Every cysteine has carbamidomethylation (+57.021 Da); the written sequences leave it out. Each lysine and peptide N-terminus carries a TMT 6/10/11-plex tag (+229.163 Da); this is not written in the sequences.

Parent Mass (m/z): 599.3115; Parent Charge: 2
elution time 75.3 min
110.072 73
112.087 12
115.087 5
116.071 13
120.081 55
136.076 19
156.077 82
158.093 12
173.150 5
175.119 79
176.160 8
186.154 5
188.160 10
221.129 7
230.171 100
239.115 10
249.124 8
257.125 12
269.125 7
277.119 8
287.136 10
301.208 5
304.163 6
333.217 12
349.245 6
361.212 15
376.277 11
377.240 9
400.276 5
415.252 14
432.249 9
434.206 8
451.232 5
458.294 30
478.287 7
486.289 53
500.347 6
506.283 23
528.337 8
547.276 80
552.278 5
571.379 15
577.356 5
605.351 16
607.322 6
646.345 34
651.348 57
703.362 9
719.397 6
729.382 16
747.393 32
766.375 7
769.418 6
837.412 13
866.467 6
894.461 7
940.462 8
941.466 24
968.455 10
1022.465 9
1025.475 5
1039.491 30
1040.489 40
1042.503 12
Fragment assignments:
175.119 → y1 +R
304.163 → y2 +E
451.232 → y3 +F
552.278 → y4 +T
651.348 → y5 +V
766.375 → y6 +D
837.412 → y7 +A
361.212 → b1 +M
432.249 → b2 +A
547.276 → b3 +D
646.345 → b4 +V
747.393 → b5 +T
894.461 → b6 +F
158.093 → y1-NH3
287.136 → y2-NH3
434.206 → y3-NH3
729.382 → b5-H2O
333.217 → a1
719.397 → a5
866.467 → a6
112.087 → immonium R-NH3
120.081 → immonium F
230.171 → tag ion
Best hit: MADVTFER 99%
Error: +1.8 ppm | Cleavages seen: 7 of 7 | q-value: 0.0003 | Protein's organism: Saccharomyces cerevisiae | Observed mass: 1196.608 Da | Residues the ladder does not order: none

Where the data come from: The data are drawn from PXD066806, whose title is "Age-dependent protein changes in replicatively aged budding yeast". The sample originates from Saccharomyces cerevisiae. Recorded for this sample: strain: BY4743 (diploid); material: isolated nuclei. Protease for the digest: trypsin. The instrument in this experiment was Q Exactive.